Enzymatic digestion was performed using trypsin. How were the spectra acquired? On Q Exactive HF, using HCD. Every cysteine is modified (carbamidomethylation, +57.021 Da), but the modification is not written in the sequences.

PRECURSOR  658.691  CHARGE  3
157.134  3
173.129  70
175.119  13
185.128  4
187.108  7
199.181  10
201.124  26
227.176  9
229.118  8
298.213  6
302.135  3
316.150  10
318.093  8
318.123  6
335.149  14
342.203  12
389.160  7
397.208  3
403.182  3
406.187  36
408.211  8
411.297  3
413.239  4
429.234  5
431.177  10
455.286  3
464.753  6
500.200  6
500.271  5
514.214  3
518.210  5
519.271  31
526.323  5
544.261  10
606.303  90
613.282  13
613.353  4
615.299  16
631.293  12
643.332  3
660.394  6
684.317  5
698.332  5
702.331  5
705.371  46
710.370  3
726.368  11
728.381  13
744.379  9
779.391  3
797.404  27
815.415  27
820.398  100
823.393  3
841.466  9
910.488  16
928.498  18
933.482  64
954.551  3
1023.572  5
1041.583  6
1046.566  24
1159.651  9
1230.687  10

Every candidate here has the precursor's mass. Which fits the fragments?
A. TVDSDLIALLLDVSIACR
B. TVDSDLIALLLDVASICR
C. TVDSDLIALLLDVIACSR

Option A.

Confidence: 99%
Identified fragments:
820.398 y7
606.303 y5
173.129 a2
933.482 y8
705.371 y6
406.187 y3
519.271 y4
797.404 b8-H2O
815.415 b8
201.124 b2
1046.566 y9
928.498 b9
910.488 b9-H2O
335.149 y2
175.119 y1
613.282 b6-H2O
342.203 internal DLI
631.293 b6
726.368 b7-H2O
199.181 internal LI-CO
1230.687 y11
431.177 internal DSDL
316.150 b3
744.379 b7
1159.651 y10
227.176 internal LI
318.093 internal DSD
229.118 internal DL
187.108 internal VS
389.160 y3-NH3
318.123 y2-NH3
298.213 internal LIA
500.200 b5-H2O
1041.583 b10
429.234 internal SDLI
518.210 b5
1023.572 b10-H2O
185.128 internal IA
413.239 internal DLIA
157.134 internal IA-CO
411.297 internal LIAL
455.286 internal LLLD
403.182 b4
302.135 internal VDS